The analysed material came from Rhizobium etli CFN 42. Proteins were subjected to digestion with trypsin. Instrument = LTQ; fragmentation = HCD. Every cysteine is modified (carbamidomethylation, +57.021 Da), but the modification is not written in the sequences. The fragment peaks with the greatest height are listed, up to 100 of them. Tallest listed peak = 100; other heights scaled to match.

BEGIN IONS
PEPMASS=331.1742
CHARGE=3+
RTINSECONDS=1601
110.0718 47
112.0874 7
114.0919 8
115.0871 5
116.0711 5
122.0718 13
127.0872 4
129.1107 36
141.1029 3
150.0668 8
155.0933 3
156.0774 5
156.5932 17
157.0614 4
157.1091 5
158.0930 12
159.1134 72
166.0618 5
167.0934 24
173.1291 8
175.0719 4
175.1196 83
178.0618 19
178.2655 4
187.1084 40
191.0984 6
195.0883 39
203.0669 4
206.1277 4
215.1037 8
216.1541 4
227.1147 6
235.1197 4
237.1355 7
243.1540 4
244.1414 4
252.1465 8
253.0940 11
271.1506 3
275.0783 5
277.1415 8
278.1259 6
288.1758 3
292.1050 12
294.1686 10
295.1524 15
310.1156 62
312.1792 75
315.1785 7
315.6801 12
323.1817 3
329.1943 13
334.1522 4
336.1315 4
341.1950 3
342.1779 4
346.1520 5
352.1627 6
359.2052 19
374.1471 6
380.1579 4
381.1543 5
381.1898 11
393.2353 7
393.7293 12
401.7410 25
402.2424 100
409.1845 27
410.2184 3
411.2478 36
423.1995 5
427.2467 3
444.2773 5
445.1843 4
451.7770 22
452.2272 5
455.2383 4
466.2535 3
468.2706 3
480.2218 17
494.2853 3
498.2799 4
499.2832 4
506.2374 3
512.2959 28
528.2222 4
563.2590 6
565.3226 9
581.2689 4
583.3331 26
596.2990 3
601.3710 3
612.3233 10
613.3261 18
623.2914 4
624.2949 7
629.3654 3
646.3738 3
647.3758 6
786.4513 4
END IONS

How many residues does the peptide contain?
Residues: 9.

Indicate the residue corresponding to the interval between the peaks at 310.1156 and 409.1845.
The residue matching the gap of 99.0689 is valine (V), residue mass 99.0684.

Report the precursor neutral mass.
Multiplying (m/z − 1.00728) by 3 gives a neutral mass of 990.501 Da.

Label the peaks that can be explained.
175.1196 is y1; 312.1792 is y2; 156.5932 is y2 2+; 411.2478 is y3; 206.1277 is y3 2+; 512.2959 is y4; 583.3331 is y5; 195.0883 is b2; 310.1156 is b3; 409.1845 is b4; 480.2218 is b5; 581.2689 is b6; 157.1091 is y1-H2O; 158.0930 is y1-NH3; 294.1686 is y2-H2O; 295.1524 is y2-NH3; 393.2353 is y3-H2O; 494.2853 is y4-H2O; 565.3226 is y5-H2O; 292.1050 is b3-H2O; 563.2590 is b6-H2O; 167.0934 is a2; 381.1898 is a4; 452.2272 is a5; 187.1084 is internal DV-CO; 215.1037 is internal DV; 237.1355 is internal VH; 253.0940 is internal HD; 352.1627 is internal HDV; 423.1995 is internal HDVA; 110.0718 is imm(H); 112.0874 is imm(R-NH3)

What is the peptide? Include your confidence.
GHDVATVHR
P(correct): 99%

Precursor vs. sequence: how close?
The calculated m/z comes out at 331.1738, for an error of +1.3 ppm.

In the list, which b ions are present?
b2, b3, b4, b5 and b6.

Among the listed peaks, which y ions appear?
y1, y2, y3, y4 and y5.

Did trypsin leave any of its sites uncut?
Missed sites: 0.